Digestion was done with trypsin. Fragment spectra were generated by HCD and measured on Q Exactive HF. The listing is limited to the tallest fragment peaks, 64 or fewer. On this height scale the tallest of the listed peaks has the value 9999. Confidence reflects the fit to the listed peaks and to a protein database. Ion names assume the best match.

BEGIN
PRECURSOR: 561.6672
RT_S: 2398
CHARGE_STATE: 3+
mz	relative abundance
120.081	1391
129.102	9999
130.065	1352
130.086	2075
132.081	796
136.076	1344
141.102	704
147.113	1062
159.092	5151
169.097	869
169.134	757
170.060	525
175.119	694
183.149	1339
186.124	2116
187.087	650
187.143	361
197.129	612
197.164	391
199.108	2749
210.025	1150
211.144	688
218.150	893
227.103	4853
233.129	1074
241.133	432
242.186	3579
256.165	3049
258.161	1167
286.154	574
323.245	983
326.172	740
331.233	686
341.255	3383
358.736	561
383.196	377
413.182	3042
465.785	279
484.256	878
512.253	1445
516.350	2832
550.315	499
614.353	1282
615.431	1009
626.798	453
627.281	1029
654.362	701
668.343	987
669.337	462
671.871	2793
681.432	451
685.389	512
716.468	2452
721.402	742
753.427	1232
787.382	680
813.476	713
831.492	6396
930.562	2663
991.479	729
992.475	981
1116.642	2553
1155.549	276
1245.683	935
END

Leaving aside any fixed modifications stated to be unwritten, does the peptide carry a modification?
Yes. To report: carbamidomethylation on K11.

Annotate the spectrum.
[(147.113, "y1+"), (218.150, "y2+"), (331.233, "y3+"), (516.350, "y4+"), (716.468, "y6+"), (358.736, "y6++"), (831.492, "y7+"), (930.562, "y8+"), (465.785, "y8++"), (1116.642, "y9+"), (1245.683, "y10+"), (671.871, "y11++"), (721.402, "y12++"), (242.186, "b2+"), (341.255, "b3+"), (753.427, "b6+"), (129.102, "y1-H2O+"), (130.086, "y1-NH3+"), (813.476, "y7-H2O+"), (323.245, "b3-H2O+"), (211.144, "b4-NH3++"), (169.134, "int(VP-CO)"), (197.129, "int(VP)"), (199.108, "int(PE-CO)"), (227.103, "int(PE)"), (258.161, "int(WV-CO)"), (286.154, "int(WV)"), (326.172, "int(VPE)"), (413.182, "int(PEW)"), (512.253, "int(VPEW)"), (627.281, "int(PEWVD)"), (159.092, "Imm-W")]

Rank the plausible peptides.
LKVPEWVDTVK[Carbamidomethyl]LAK
Estimated probability: 90%

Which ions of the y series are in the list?
y1, y2, y3, y4, y6, y7, y8, y9, y10, y11 and y12.

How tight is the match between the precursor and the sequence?
Theory gives m/z 561.6662; the error is then +1.8 ppm.